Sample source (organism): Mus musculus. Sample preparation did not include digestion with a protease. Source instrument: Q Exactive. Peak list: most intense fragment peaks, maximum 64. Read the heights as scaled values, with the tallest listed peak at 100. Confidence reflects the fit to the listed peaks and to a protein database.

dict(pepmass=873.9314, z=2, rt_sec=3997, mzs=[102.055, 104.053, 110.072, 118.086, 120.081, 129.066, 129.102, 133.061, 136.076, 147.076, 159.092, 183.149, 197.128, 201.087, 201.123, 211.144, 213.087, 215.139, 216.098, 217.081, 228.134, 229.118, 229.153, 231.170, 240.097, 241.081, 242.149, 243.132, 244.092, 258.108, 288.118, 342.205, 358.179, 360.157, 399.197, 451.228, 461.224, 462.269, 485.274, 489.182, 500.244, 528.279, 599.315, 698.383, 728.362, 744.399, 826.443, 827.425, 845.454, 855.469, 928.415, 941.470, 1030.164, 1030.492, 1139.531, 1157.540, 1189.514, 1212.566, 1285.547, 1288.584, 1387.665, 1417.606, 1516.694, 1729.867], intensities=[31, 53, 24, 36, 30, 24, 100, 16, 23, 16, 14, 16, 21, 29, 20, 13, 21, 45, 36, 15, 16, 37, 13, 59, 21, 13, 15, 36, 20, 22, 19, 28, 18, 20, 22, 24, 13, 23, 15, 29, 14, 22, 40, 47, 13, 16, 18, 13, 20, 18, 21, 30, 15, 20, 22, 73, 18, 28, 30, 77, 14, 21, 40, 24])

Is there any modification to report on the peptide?
No modification to report.

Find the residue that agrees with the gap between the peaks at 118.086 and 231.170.
The distance between the peaks is 113.084, which fits the residue mass of leucine or isoleucine (L/I), 113.084.

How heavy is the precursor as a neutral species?
M = (m/z − 1.00728) × 2 = 1745.848 Da.

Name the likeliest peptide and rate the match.
VNKADAVQDSEMVELV - 99%

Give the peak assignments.
b(12) 1288.584, b(11) 1157.540, y(2) 231.170, imm. M 104.053, b(7) 698.383, b(6) 599.315, b(14) 1516.694, y(1) 118.086, imm. E 102.055, b(9) 941.470, y(3)-H2O 342.205, b(11)-H2O 1139.531, b(5) 528.279, internal ADA 258.108, internal EMV 360.157, b(8) 826.443, b(13) 1387.665